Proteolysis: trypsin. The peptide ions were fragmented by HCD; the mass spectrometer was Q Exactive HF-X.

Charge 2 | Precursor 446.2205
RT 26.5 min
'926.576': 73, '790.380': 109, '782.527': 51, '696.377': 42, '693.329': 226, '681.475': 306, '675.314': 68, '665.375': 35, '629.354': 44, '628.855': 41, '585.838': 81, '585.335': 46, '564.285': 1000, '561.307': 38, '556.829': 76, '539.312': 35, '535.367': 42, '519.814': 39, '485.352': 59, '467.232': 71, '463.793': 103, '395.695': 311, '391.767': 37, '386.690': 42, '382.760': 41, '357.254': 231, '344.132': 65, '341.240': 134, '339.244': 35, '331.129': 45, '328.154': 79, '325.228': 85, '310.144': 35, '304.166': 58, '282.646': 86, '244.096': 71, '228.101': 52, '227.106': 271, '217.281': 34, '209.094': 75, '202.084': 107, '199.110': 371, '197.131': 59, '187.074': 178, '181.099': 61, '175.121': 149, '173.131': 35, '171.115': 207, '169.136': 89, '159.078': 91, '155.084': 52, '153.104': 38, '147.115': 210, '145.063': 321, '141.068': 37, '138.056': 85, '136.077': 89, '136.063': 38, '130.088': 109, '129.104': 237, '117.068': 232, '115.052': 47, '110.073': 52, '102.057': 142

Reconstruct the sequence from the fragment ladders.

Precursor at m/z 446.2205 and 2+, hence neutral mass 890.426 Da.

We read the y series from the C-terminus, starting from water plus a proton (19.018):
y1 175.121: +156.103 = R
y2 304.166: +129.045 = E
y3 467.232: +163.066 = Y
y4 564.285: +97.053 = P
y5 693.329: +129.044 = E
y6 790.380: +97.051 = P
Between the last y ion and the whole peptide (MH+): 101.05 = T

b ions, from the N-terminus, starting at a proton (1.007):
b2 199.110: +198.103 = a gap (could be P + T, in either order)
b3 328.154: +129.044 = E

The matched sequence, TPEPYER, has a theoretical mass of 890.413 Da.

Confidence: almost certain, 99%
Assignments: [(175.12, "y1+"), (304.17, "y2+"), (467.23, "y3+"), (564.29, "y4+"), (282.65, "y4++"), (693.33, "y5+"), (790.38, "y6+"), (395.70, "y6++"), (199.11, "b2+"), (328.15, "b3+"), (675.31, "y5-H2O+"), (386.69, "y6-H2O++"), (181.10, "b2-H2O+"), (310.14, "b3-H2O+"), (171.12, "a2+"), (102.06, "imm(E)"), (136.08, "imm(Y)")]